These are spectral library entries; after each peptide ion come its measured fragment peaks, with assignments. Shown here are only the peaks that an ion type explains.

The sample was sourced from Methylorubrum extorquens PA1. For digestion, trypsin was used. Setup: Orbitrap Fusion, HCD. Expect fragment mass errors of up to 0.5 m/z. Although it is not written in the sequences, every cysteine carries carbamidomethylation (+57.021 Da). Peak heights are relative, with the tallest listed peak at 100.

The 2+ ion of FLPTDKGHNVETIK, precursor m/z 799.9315
mz[129.22]=13 "y1-H2O+"
mz[147.12]=6 "y1+"
mz[233.15]=18 "a2+"
mz[261.09]=5 "b2+"
mz[571.01]=4 "y10++"
mz[670.01]=100 "y12++"
mz[686.38]=6 "y6-NH3+"
mz[703.47]=6 "y6+"
mz[791.29]=26 "p-H2O++"
mz[897.58]=8 "y8+"
mz[898.54]=5 "y8+ M+1"
mz[1025.73]=9 "y9+"
mz[1241.53]=8 "y11+"
mz[1338.75]=14 "y12+"
Confidence in the match: confident

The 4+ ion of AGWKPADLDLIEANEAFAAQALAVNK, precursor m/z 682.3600
mz[120.10]=42 "imm F"
mz[129.09]=43 "b2+"
mz[147.23]=17 "y1+"
mz[159.17]=19 "imm W"
mz[315.18]=36 "b3+"
mz[360.21]=26 "y3+"
mz[426.26]=19 "b4-NH3+"
mz[431.30]=61 "y4+"
mz[432.32]=22 "y4+ M+1"
mz[443.17]=17 "b4+ or y9++"
mz[477.75]=35 "b9++"
mz[534.46]=39 "b10++"
mz[544.36]=36 "y5+"
mz[615.54]=53 "y6+"
mz[677.92]=32 "p-H2O++++"
mz[726.45]=32 "b7+"
mz[727.35]=17 "b7+ M+1"
mz[743.52]=39 "y7+"
mz[744.50]=18 "y7+ M+1"
mz[812.53]=27 "b15++"
mz[814.54]=52 "y8+"
mz[815.43]=16 "y8+ M+1"
mz[885.68]=31 "y9+"
mz[954.62]=100 "b9+"
mz[955.61]=43 "b9+ M+1"
mz[1067.65]=50 "b10+"
mz[1068.59]=33 "b10+ M+1"
Confidence in the match: confident

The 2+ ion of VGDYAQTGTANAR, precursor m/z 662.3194
mz[129.23]=4 "a2+"
mz[136.18]=23 "imm Y"
mz[175.12]=9 "y1+"
mz[246.19]=6 "y2+"
mz[272.08]=53 "b3+"
mz[343.21]=7 "y3-NH3+"
mz[360.24]=12 "y3+"
mz[431.26]=9 "y4+"
mz[435.23]=9 "b4+"
mz[506.28]=19 "b5+"
mz[532.33]=13 "y5+"
mz[572.33]=5 "y6-NH3+"
mz[589.35]=78 "y6+"
mz[590.38]=7 "y6+ M+1"
mz[617.29]=4 "b6-NH3+"
mz[634.44]=8 "b6+"
mz[653.55]=15 "p-H2O++"
mz[672.40]=6 "y7-H2O+"
mz[690.41]=100 "y7+"
mz[691.42]=26 "y7+ M+1"
mz[717.29]=5 "b7-H2O+"
mz[800.50]=13 "y8-H2O+"
mz[801.45]=18 "y8-NH3+"
mz[818.46]=70 "y8+"
mz[819.53]=19 "y8+ M+1"
mz[871.58]=8 "y9-H2O+"
mz[872.44]=9 "y9-NH3+"
mz[889.50]=56 "y9+"
mz[890.60]=19 "y9+ M+1"
mz[1052.58]=6 "y10+"
mz[1224.63]=4 "y12+"
Confidence in the match: confident

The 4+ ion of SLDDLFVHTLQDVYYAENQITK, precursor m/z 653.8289
mz[136.10]=100 "imm Y"
mz[147.04]=9 "y1+"
mz[173.12]=51 "a2+"
mz[201.06]=18 "b2+"
mz[248.15]=8 "y2+"
mz[361.19]=6 "y3+"
mz[431.24]=4 "b4+"
mz[544.35]=4 "b5+"
mz[603.29]=14 "y5+"
mz[604.29]=4 "y5+ M+1"
mz[691.28]=5 "b6+"
mz[692.80]=16 "b12++"
mz[714.36]=4 "y6-H2O+"
mz[732.52]=22 "y6+"
mz[733.50]=6 "y6+ M+1"
mz[803.46]=36 "y7+"
mz[804.61]=15 "y7+ M+1"
mz[966.65]=15 "y8+"
mz[967.54]=8 "y8+ M+1"
mz[1028.40]=4 "b9+"
mz[1129.67]=4 "y9+"
mz[1141.46]=5 "b10+"
Confidence in the match: confident

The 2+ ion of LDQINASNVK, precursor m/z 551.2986
mz[147.15]=8 "y1+"
mz[201.19]=23 "a2+"
mz[229.16]=38 "b2+"
mz[246.18]=11 "y2+"
mz[339.17]=12 "b3-H2O+"
mz[357.06]=33 "b3+"
mz[357.97]=8 "b3+ M+1"
mz[360.18]=10 "y3+"
mz[428.30]=58 "y8-H2O++"
mz[442.25]=8 "a4+"
mz[447.11]=31 "y4+"
mz[470.29]=6 "b4+"
mz[518.34]=34 "y5+"
mz[556.35]=5 "a5+"
mz[567.39]=5 "b5-NH3+"
mz[614.34]=6 "y6-H2O+"
mz[615.43]=7 "y6-NH3+"
mz[632.37]=100 "y6+"
mz[633.36]=21 "y6+ M+1"
mz[728.48]=4 "y7-NH3+"
mz[745.47]=50 "y7+"
mz[746.53]=10 "y7+ M+1"
mz[856.60]=15 "b8+ or y8-NH3+"
mz[873.52]=19 "y8+"
mz[874.43]=6 "y8+ M+1"
mz[971.60]=8 "y9-NH3+"
mz[988.49]=17 "y9+"
mz[989.63]=8 "y9+ M+1"
Confidence in the match: confident